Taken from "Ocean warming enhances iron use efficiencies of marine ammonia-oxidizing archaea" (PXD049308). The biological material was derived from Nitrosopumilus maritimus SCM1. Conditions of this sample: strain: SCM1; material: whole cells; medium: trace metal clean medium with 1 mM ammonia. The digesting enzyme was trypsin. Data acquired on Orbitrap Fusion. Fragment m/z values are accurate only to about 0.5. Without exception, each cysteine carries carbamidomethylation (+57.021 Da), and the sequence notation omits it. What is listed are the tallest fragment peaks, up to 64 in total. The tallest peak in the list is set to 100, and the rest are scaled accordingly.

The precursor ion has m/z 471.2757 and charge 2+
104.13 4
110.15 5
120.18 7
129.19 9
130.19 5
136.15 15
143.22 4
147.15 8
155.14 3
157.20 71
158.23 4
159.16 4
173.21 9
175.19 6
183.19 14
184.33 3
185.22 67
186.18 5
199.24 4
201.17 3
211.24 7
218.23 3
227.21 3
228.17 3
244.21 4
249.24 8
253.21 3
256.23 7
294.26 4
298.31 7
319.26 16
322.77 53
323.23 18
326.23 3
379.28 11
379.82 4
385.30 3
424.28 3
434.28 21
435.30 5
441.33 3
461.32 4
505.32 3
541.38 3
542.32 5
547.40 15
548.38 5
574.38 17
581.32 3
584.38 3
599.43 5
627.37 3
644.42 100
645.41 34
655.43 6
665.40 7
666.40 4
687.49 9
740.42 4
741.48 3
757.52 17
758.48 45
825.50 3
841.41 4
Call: AILPIDSGR
ID confidence: secure, 99%
PTMs: none | Chemical formula: C41H72N12O13 | Precursor error: +2.8 ppm | Bonds covered: 6 of 8 | Organism: Nitrosopumilus maritimus | Stretches of unproven order: A1-I2, S7-G8
Peak annotations: {"175.19": "y1", "319.26": "y3", "434.28": "y4", "547.40": "y5", "644.42": "y6", "322.77": "y6^2", "757.52": "y7", "379.28": "y7^2", "185.22": "b2", "298.31": "b3", "627.37": "y6-NH3", "157.20": "a2 or y1-H2O", "435.30": "y4 isotope", "548.38": "y5 isotope", "645.41": "y6 isotope"}